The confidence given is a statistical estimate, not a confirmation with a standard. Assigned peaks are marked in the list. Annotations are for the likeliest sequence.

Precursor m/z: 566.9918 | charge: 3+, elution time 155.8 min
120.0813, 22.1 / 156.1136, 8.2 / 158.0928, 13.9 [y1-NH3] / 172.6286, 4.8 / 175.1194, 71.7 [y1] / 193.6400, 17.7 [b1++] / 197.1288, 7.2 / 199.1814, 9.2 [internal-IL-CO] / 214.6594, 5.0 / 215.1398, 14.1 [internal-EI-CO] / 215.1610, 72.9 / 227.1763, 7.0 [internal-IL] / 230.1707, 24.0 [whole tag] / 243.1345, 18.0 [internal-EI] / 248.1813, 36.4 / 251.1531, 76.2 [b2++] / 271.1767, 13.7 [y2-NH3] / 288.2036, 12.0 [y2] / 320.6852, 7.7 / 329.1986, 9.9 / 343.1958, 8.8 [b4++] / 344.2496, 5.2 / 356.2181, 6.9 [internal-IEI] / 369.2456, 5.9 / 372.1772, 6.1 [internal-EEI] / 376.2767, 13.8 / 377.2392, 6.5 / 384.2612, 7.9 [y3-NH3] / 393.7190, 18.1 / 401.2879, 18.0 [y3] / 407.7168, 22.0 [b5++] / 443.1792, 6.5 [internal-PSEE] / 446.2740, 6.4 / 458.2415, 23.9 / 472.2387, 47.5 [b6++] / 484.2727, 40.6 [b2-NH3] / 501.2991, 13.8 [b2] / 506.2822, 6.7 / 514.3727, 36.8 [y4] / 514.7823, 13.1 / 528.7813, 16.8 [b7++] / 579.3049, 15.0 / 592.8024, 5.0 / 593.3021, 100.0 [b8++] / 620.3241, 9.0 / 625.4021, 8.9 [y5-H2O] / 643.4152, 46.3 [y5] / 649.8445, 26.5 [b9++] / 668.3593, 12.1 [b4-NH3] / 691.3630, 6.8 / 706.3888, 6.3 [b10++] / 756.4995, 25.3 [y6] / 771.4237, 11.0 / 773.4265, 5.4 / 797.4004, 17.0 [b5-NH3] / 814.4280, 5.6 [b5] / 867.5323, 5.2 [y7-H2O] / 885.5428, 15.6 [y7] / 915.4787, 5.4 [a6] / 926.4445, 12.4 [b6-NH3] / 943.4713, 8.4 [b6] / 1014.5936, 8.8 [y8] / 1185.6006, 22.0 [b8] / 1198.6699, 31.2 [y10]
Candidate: (tmt)-RDPSEEIEILLR (99%)
Modifications: a TMT 6/10/11-plex tag on the N-terminus
Chemical formula: C71[13C]4H128N19[15N]O24
Calculated mass: 1697.9515 Da
Intensity explained: 73%
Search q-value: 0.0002
Neutral mass: 1697.954 Da
Residues whose order the peaks leave open: P3-S4

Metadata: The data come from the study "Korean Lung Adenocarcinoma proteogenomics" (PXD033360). Material from Homo sapiens was analysed. The digestion used trypsin. Run on Q Exactive, fragmented with HCD.